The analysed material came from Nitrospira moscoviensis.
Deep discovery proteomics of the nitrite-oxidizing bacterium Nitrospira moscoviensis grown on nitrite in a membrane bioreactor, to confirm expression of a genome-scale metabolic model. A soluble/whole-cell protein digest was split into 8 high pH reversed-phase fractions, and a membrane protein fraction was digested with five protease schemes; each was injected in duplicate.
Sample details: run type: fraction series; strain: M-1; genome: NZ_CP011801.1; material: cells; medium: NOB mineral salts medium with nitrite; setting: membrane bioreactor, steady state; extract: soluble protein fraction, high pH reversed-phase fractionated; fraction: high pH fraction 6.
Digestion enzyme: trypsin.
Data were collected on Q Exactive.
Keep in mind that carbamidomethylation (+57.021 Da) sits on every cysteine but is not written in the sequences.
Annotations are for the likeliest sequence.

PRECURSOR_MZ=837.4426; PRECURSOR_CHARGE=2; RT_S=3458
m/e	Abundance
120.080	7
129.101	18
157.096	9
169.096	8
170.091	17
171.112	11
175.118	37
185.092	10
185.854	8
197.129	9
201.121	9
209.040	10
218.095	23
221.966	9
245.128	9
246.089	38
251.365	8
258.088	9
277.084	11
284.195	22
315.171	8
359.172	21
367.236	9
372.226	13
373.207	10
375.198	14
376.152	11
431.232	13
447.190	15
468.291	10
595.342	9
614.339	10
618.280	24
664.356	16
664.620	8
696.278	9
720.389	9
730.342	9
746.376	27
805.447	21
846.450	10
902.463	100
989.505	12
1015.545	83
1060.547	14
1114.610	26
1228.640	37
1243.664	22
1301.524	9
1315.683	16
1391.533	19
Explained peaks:
- 129.101: int. GV-CO
- 157.096: int. GV
- 171.112: b2
- 175.118: y1
- 277.084: int. M(+15.99)E
- 284.195: b3
- 375.198: y3
- 376.152: int. M(+15.99)EV
- 431.232: b4
- 447.190: int. GLM(+15.99)E
- 595.342: b6-CH4SO
- 618.280: y5
- 746.376: y6
- 805.447: p-CH4SO^2+
- 902.463: y8
- 1015.545: y9
- 1114.610: y10
- 1243.664: y11
Top hit: LGLM(+15.99)EVLGVKNEAER - high, 99%
Molecular formula: C71H124N20O24S; Theoretical neutral mass: 1672.8818 Da; Precursor error: -6.7 ppm; Intensity explained: 53%; Cleavages seen: 10 of 14; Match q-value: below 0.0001; Protein: DUF3209 domain-containing protein (NITMOv2_1591, A0A0K2GAP3); Location: 11-25; Order not shown by the fragments: L1-G2, G8-V9, N11-E12, A13-E14